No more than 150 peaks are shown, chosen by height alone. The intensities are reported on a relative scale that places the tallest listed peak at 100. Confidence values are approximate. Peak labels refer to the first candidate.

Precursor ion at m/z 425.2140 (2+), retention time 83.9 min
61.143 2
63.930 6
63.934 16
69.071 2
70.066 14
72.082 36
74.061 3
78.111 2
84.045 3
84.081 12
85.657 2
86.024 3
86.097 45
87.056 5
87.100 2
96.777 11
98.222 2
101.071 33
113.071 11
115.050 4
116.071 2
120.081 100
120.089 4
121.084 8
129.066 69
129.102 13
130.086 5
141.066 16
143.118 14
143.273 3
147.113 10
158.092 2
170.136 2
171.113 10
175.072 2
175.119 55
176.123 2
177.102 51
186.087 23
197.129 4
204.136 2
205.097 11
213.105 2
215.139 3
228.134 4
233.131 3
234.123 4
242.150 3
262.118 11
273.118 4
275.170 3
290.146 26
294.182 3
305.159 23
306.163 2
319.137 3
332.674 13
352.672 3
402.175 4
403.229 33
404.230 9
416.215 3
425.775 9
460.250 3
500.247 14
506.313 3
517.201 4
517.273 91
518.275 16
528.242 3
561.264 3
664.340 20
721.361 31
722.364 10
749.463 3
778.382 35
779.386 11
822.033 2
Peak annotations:
Imm-F 120.08
y4+ 517.27
b2+ 129.07
y1+ 175.12
int(GF-CO) 177.10
Imm-L/I 86.10
y7+ 778.38
a2+ 101.07
y3+ 403.23
y6+ 721.36
y2+ 290.15
b3+ 186.09
y5+ 664.34
y4+ M+1 518.28
y4-NH3+ 500.25
y5++ 332.67
int(GF) 205.10
int(FN) 262.12
y7+ M+1 779.39
y6+ M+1 722.36
y3+ M+1 404.23
Imm-F M+1 121.08
Imm-N 87.06
int(NL) 228.13
int(GG) 115.05
y2-NH3+ 273.12
int(FN-CO) 234.12
y6-NH3++ 352.67
y1+ M+1 176.12
a3+ 158.09
Imm-L/I M+1 87.10
Best match: AGGFNLDR - 99%
Mods: none
Formula: C36H56N12O12
Calculated monoisotopic mass: 848.4141 Da
Share of listed intensity explained: 72%
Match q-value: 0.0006
Observed mass: 848.413 Da
Order not shown by the fragments: none

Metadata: The digest was prepared with trypsin. Peptides were fragmented with HCD and the spectra were recorded on Q Exactive.